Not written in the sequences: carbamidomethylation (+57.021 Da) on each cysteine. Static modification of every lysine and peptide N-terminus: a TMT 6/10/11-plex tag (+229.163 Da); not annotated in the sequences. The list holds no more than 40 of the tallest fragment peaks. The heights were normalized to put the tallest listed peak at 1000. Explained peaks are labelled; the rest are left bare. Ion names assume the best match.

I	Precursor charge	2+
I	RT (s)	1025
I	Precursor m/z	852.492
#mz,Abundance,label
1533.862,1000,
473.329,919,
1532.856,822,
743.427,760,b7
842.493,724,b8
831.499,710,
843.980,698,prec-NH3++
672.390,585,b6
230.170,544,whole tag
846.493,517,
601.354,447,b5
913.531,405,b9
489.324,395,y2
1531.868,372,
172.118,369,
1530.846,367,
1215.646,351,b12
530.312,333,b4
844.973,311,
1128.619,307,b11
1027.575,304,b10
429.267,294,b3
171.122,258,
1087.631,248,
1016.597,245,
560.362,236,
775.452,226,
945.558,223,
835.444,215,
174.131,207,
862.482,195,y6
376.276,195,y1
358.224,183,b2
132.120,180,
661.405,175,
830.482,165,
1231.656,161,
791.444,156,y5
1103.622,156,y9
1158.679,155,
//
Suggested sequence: GAATAAAVANTSP(+15.99)K
Confidence: leaning
Competing matches: nothing close
Observed mass: 1702.969 Da

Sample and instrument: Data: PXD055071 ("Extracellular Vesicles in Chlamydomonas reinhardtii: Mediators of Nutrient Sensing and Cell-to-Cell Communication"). The origin of the sample is Chlamydomonas reinhardtii. Experimental condition: material: extracellular vesicles from culture medium. The digestion used trypsin. Instrument: Orbitrap Fusion, HCD.